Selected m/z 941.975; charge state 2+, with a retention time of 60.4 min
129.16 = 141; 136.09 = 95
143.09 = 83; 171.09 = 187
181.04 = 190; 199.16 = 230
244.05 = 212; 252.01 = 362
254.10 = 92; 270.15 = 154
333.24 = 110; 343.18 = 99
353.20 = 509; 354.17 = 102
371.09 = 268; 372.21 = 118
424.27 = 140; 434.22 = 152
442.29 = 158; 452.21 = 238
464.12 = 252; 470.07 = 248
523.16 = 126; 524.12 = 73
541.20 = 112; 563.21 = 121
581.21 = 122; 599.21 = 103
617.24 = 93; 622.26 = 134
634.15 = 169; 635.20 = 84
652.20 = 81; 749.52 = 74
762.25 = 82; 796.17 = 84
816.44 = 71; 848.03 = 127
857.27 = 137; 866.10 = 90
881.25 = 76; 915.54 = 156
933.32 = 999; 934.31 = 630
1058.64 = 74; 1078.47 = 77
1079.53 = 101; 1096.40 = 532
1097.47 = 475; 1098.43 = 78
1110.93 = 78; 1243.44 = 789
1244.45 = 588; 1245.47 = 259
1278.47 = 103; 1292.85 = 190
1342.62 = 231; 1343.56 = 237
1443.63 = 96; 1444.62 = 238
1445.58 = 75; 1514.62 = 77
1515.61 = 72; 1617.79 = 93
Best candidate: AVPTATVFYPSDAVSTEK
Estimated probability: 98%
Molecular formula: C85H131N19O29
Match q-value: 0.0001
Residues the ladder does not order: A1-V2, P3-T4, P10-D12, S15-K18
Assignments:
| m/z | ion |
|---|---|
| 464.12 | y4 |
| 563.21 | y5 +V |
| 634.15 | y6 +A |
| 933.32 | y9 +PSD |
| 1096.40 | y10 +Y |
| 1243.44 | y11 +F |
| 1342.62 | y12 +V |
| 1443.63 | y13 +T |
| 1514.62 | y14 +A |
| 171.09 | b2 +AV |
| 541.20 | b6 |
| 617.24 | y6-NH3 |
| 1078.47 | y10-H2O |
| 523.16 | b6-H2O |
| 622.26 | b7-H2O |
| 143.09 | a2 |
| 136.09 | imm Y |
| 635.20 | y6 M+1 |
| 934.31 | y9 M+1 |
| 1244.45 | y11 M+1 |
| 1343.56 | y12 M+1 |
| 1515.61 | y14 M+1 |

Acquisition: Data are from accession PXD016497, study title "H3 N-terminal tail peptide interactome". The sample material stems from Xenopus laevis. Sample details: material: egg extract; extract: biotinylated H3.3 N-terminal tail peptide pull-down, streptavidin beads. The digestion used trypsin. Peptides were fragmented with HCD and the spectra were recorded on Orbitrap Fusion. Fragments were measured at unit resolution, so match them within 0.5 m/z.